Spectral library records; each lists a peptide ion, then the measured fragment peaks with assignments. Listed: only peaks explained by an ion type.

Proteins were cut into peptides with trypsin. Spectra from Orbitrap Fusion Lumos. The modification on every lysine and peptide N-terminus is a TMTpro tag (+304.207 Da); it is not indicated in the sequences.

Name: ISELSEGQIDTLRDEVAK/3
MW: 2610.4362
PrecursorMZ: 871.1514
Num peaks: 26
305.21 23 tag ion
390.30 27 a1
418.30 70 b1
451.32 30 y1
505.33 16 b2
522.36 34 y2
618.37 100 y8++
621.43 21 y3
634.37 42 b3
747.46 32 b4
750.46 19 y4
824.96 31 y12++
834.49 18 b5
865.15 27 precursor-H2O+++
931.49 21 b14++
933.00 24 y14++
963.53 25 b6
989.54 27 y15++
996.01 15 b15++
1020.55 11 b7
1045.55 12 b16++
1081.07 14 b17++
1097.58 79 y17++
1148.61 21 b8
1376.72 35 b10
1864.99 12 y14
P(correct): 99%

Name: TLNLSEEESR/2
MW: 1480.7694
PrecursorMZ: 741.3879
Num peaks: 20
175.12 31 y1
245.12 20 y2-NH3
262.15 100 y2
305.21 15 tag ion
391.19 36 y3
406.26 46 b1
519.35 19 b2
520.24 46 y4
633.39 64 b3
732.39 65 precursor-H2O++
736.31 21 y6
746.47 39 b4
833.50 20 b5
849.39 27 y7
946.41 16 y8-NH3
962.55 29 b6
963.43 28 y8
1076.52 49 y9
1091.59 28 b7
1220.64 36 b8
P(correct): 99%

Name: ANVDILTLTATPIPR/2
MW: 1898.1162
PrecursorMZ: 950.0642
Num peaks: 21
255.15 53 y2-NH3
272.17 20 y2
348.26 25 a1
376.25 65 b1
482.31 38 y4
490.29 63 b2
589.36 18 b3
704.39 87 b4
755.44 27 y7
817.47 49 b5
868.52 20 y8
930.55 42 b6
941.06 25 precursor-H2O++
941.55 44 precursor-NH3++
969.57 32 y9
1013.59 15 b7-H2O
1031.61 22 b7
1082.65 36 y10
1195.74 100 y11
1310.76 42 y12
1523.87 74 y14
P(correct): 99%

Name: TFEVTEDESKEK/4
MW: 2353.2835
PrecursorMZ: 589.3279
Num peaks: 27
120.08 4 Imm-F
203.10 4 int TE-CO
231.10 6 int TE
245.08 6 int ED
305.21 11 tag ion
346.12 9 int TED
406.26 16 b1
451.32 19 y1
506.83 18 y3++
550.35 33 y4++
553.33 29 b2
562.35 4 y2-H2O
580.36 26 y2
605.87 5 y5-H2O++
614.87 19 y5++
649.38 4 int ESK
654.38 10 a3
672.39 33 y6++
682.37 100 b3
727.90 5 y7-H2O++
736.91 17 y7++
753.45 6 a4
778.42 3 y8-H2O++
781.44 39 b4
787.43 15 y8++
864.48 9 b5-H2O
882.48 7 b5
P(correct): 99%